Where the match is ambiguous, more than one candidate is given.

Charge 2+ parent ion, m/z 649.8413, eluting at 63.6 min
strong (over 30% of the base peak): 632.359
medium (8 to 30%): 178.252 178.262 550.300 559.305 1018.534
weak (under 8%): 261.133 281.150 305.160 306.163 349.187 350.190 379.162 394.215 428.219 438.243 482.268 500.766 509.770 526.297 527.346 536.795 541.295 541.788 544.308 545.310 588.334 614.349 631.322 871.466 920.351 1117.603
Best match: RVSVDSNLFVY
How sure: 0.90
Competing matches: -
Molecular formula: C59H91N15O18 | Monoisotopic mass: 1297.6667 Da | Mass error: +1.1 ppm | Backbone bonds with an ion: 3 of 10 | Organism: Homo sapiens
Marked peaks:
281.15	y2
428.22	y3
871.47	b8
1018.53	b9
509.77	b9++
1117.60	b10
559.31	b10++
500.77	b9-H2O++
550.30	b10-H2O++

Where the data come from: The specimen is from Homo sapiens. Sample details: material: brain tumor tissue; clinical group: medulloblastoma; extract: HLA class I immunoprecipitation (W6/32). Note that the peptides were measured with no protease digestion. Setup: Orbitrap Fusion Lumos, CID.